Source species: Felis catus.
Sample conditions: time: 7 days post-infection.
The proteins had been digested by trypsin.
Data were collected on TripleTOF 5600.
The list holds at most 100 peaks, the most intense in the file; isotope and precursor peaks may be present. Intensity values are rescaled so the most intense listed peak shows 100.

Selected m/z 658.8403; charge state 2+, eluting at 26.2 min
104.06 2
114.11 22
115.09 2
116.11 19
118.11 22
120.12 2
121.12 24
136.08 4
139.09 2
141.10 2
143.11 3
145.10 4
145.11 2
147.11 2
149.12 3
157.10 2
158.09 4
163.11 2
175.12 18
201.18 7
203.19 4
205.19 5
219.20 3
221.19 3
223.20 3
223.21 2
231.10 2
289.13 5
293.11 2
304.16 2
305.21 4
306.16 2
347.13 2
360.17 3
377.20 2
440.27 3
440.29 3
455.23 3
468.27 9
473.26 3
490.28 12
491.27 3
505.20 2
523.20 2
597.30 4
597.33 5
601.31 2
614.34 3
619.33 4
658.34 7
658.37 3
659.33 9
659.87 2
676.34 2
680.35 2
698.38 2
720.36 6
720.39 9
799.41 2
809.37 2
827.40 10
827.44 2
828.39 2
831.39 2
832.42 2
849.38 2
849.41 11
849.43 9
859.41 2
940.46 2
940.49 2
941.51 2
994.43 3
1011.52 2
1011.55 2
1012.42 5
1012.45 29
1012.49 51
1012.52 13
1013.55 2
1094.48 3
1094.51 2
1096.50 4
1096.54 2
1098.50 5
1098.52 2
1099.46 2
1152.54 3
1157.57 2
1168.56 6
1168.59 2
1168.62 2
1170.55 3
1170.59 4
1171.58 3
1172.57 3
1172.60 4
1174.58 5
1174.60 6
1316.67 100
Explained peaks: 104.06 (imm(M)) | 114.11 (reporter ion) | 116.11 (reporter ion) | 118.11 (reporter ion) | 120.12 (reporter ion) | 121.12 (reporter ion) | 136.08 (imm(Y)) | 158.09 (y1-NH3) | 175.12 (y1) | 289.13 (y2-NH3) | 305.21 (whole tag) | 306.16 (y2) | 360.17 (y3-NH3) | 377.20 (y3) | 440.29 (a1) | 468.27 (b1) | 473.26 (y4-NH3) | 490.28 (y4) | 597.33 (b2) | 601.31 (y5-H2O) | 619.33 (y5) | 680.35 (b3-H2O) | 720.36 (y6) | 799.41 (a4) | 827.40 (b4) | 831.39 (y7-H2O) | 849.41 (y7) | 940.49 (b5) | 1011.52 (b6) | 1316.67 (parent)
Peptide matches:
1) [+304.2054]-YETELAMR (prob. 99%)
Matched intensity: 51%; Backbone bonds with an ion: 7 of 7; Protein: IF rod domain-containing protein (KRT18, A0ABI8AM73); Location: 168-175; Organism: Felis catus